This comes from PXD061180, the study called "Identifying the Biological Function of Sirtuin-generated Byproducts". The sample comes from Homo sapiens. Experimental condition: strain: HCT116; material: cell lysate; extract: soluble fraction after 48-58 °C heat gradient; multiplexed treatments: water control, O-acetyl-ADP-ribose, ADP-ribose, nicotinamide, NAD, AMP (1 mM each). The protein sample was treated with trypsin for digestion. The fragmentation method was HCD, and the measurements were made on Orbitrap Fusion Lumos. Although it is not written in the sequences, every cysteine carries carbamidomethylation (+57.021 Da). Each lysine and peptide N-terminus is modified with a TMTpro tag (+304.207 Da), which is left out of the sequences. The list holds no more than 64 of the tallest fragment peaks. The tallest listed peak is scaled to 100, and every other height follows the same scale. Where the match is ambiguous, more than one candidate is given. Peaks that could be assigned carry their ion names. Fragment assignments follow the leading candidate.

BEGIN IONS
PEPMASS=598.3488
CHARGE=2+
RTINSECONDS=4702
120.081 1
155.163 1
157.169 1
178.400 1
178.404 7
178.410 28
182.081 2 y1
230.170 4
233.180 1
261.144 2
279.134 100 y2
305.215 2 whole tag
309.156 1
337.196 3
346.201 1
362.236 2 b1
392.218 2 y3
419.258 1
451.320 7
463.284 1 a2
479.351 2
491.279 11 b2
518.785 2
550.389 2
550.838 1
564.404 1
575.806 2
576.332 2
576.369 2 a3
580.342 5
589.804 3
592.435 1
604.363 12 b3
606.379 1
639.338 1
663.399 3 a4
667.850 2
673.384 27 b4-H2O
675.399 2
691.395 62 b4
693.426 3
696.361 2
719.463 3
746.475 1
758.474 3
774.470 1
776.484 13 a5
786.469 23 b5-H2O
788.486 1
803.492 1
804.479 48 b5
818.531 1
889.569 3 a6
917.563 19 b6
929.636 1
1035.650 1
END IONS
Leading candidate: GELSIIPY (very strong, 99%)
Mods: only the fixed ones; Calculated monoisotopic mass: 1194.6821 Da; Error: +0.8 ppm; Matched intensity: 75%; Backbone bonds with an ion: 7 of 7; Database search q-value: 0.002; Protein: Lysine--tRNA ligase (KARS1, Q15046); Protein's organism: Homo sapiens; Neutral mass: 1194.683 Da; Order not fixed by the main ion series: none